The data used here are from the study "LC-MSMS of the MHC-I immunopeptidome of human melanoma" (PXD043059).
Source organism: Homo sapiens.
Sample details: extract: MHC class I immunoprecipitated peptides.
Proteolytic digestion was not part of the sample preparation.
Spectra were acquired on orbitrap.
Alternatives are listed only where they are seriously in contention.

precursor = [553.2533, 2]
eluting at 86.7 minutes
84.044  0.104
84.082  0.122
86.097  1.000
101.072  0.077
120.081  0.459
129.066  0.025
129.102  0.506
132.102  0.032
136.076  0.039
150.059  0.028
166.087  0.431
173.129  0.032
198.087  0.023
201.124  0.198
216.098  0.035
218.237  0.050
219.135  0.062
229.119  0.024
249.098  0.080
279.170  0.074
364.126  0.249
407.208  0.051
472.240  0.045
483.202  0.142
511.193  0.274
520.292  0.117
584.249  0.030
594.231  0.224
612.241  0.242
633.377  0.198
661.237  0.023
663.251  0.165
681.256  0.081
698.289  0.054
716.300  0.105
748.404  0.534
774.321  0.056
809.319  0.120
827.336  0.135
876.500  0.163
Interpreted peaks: y1 = 166.087 | y2 = 279.170 | b2 = 249.098 | b3 = 364.126 | b4 = 511.193 | b5 = 612.241 | b7 = 827.336 | b5-18 = 594.231 | b6-18 = 681.256 | b7-18 = 809.319 | a1 = 84.044 | a4 = 483.202 | a5 = 584.249 | int(SQ-18) = 198.087 | int(SQ) = 216.098 | imm(L/I) = 86.097 | imm(Q) = 101.072 | imm(F) = 120.081
Candidates:
* [Gln->pyro-Glu]-QHDFTSQIF, 0.99
Modifications: cyclisation to pyroglutamate on the N-terminus; Formula: C51H68N12O16; Precursor error: +4.0 ppm; Cleavages seen: 6 of 8